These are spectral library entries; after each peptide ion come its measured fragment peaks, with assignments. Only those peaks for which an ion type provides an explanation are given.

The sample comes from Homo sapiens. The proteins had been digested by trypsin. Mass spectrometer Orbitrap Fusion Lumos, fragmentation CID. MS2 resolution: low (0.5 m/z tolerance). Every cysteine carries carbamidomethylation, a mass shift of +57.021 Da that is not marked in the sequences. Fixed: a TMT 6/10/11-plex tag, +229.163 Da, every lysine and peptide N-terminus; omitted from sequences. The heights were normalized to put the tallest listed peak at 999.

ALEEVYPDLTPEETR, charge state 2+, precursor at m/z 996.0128
1) 414.34,92 (b2+)
2) 543.38,180 (b3+)
3) 631.39,138 (y5+)
4) 644.52,67 (a4+)
5) 672.43,476 (b4+)
6) 732.48,83 (y6+)
7) 743.60,94 (a5+)
8) 771.54,564 (b5+)
9) 845.54,999 (y7+)
10) 906.70,105 (a6+)
11) 934.66,763 (b6+)
12) 960.45,65 (y8+)
13) 987.08,100 (precursor-H2O++)
14) 1057.63,763 (y9+)
15) 1058.56,76 (y9+ 13C)
16) 1128.72,63 (b8-H2O+)
17) 1146.71,710 (b8+)
18) 1220.66,522 (y10+)
19) 1259.75,93 (b9+)
20) 1319.74,263 (y11+)
21) 1342.83,73 (b10-H2O+)
22) 1360.80,198 (b10+)
23) 1448.77,208 (y12+)
24) 1577.87,173 (y13+)
25) 1690.91,198 (y14+)
26) 1715.96,128 (b13+)
Reliability: confident, 99%

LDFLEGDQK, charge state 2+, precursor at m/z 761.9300
1) 315.33,35 (a1+)
2) 343.31,63 (b1+)
3) 376.29,83 (y1+)
4) 458.32,493 (b2+)
5) 486.36,77 (y2-H2O+)
6) 487.39,136 (y2-NH3+)
7) 504.38,758 (y2+)
8) 605.42,116 (b3+)
9) 676.45,275 (y4+)
10) 690.54,36 (a4+)
11) 718.48,155 (b4+)
12) 753.28,261 (precursor-H2O++)
13) 805.49,129 (y5+)
14) 847.54,261 (b5+)
15) 904.64,37 (b6+)
16) 918.61,139 (y6+)
17) 1019.63,999 (b7+)
18) 1020.62,47 (b7+ 13C)
19) 1065.71,538 (y7+)
20) 1147.67,89 (b8+)
21) 1180.71,181 (y8+)
Reliability: confident, 99%